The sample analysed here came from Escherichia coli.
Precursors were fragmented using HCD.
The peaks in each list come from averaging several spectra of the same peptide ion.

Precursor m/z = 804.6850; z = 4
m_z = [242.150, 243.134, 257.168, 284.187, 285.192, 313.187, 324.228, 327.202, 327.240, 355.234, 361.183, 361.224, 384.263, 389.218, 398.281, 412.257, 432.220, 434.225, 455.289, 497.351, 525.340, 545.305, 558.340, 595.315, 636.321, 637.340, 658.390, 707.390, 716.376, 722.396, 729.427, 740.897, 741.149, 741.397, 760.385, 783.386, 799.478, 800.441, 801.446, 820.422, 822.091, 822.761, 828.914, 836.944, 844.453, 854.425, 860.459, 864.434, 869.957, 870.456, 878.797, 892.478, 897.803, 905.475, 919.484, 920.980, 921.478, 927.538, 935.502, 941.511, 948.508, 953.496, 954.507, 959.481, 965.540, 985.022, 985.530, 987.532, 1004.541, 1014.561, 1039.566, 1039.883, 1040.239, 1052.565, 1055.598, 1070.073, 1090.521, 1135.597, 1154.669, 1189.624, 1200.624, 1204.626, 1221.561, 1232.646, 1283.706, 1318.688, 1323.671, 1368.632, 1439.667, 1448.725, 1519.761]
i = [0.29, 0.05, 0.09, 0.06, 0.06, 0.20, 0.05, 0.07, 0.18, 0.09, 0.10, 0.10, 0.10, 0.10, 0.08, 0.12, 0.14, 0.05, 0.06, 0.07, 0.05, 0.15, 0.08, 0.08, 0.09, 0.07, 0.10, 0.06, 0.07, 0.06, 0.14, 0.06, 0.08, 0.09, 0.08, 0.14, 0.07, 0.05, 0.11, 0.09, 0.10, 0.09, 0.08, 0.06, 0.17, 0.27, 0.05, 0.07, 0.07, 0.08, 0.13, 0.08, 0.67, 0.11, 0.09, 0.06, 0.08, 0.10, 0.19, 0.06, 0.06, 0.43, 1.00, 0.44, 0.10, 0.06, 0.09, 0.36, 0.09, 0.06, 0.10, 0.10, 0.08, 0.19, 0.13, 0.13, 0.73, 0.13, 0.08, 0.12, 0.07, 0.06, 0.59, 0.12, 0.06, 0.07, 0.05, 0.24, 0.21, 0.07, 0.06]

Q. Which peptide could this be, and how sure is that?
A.
* VGVVGIGGLGHMGIKLAHAMGAHVVAFTTSEAK, 99%

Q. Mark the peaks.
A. 313.19 is int GVVG; 327.20 is int VGIG; 327.24 is a4; 355.23 is b4; 384.26 is a5; 412.26 is b5; 434.23 is y4; 497.35 is a6; 525.34 is b6; 595.32 is y11 2+; 636.32 is y6; 740.90 is y30 4+; 741.15 is y30 4+ isotope; 741.40 is y30 4+ 2nd isotope; 760.39 is y15 2+; 783.39 is y7; 822.09 is y24 3+; 828.91 is y16 2+; 854.43 is y8; 864.43 is y17 2+; 878.80 is y26 3+; 897.80 is y27 3+; 920.98 is y18 2+; 921.48 is y18 2+ isotope; 935.50 is y28 3+; 941.51 is b20-NH3 2+; 953.50 is y9; 954.51 is y29 3+; 985.02 is y19 2+; 985.53 is y19 2+ isotope; 987.53 is y30 3+; 1039.57 is y32 3+; 1039.88 is y32 3+ isotope; 1052.57 is y10; 1070.07 is y21 2+; 1135.60 is y22 2+; 1189.62 is y11; 1232.65 is y24 2+; 1448.73 is y14; 1519.76 is y15